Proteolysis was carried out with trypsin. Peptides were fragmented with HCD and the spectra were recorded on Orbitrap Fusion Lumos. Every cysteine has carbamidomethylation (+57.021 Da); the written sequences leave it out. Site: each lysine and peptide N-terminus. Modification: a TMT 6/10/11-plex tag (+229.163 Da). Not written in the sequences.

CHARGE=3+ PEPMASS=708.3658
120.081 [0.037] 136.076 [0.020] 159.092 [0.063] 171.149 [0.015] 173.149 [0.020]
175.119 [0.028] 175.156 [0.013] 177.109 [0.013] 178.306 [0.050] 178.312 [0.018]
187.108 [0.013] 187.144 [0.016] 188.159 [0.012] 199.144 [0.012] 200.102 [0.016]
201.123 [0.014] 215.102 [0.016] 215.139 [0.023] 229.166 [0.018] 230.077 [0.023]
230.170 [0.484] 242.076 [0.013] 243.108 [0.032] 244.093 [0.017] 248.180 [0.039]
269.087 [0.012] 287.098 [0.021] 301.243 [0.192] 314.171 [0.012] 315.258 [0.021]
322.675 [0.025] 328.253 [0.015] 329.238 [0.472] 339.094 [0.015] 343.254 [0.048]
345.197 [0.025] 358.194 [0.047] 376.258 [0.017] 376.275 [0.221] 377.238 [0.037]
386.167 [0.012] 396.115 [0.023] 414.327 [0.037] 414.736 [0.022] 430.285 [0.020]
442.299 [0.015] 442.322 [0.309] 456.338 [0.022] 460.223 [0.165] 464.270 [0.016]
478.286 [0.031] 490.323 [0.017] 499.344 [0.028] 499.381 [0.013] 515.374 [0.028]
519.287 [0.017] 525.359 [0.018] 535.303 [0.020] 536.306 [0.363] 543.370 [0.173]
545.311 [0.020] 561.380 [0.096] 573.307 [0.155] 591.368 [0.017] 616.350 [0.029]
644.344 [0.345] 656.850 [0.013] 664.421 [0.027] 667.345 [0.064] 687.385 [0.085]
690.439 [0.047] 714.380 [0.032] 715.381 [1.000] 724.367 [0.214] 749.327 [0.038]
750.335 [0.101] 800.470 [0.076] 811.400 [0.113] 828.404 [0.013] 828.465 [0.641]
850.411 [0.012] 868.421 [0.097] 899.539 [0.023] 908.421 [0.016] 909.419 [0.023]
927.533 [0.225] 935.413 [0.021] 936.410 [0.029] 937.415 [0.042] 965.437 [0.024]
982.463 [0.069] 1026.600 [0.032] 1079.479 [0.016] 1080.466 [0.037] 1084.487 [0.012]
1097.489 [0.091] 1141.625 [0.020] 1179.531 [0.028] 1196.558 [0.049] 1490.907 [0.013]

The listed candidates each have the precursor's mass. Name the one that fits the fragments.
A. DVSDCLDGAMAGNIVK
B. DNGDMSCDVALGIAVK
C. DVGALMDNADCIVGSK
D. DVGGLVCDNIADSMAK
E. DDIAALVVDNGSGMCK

It's E: DDIAALVVDNGSGMCK. b and y ions with a match: 3 for A, 2 for B, 2 for C, 2 for D and 18 for E.

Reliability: near certain
Ion assignments:
171.149  int VV-CO
187.108  int VD-CO
199.144  int VV
215.102  int VD
230.077  int DN
230.170  intact tag
287.098  int DNG
314.171  int VVD
345.197  b1+
376.275  y1+
386.167  int VDNG
460.223  b2+
536.306  y2+
545.311  a3+
573.307  b3+
616.350  a4+
644.344  b4+
667.345  y3+
687.385  a5+
715.381  b5+
724.367  y4+
800.470  a6+
811.400  y5+
828.465  b6+
850.411  y6-H2O+
868.421  y6+
899.539  a7+
927.533  b7+
965.437  y7-NH3+
982.463  y7+
1026.600  b8+
1079.479  y8-H2O+
1080.466  y8-NH3+
1097.489  y8+
1141.625  b9+
1179.531  y9-NH3+
1196.558  y9+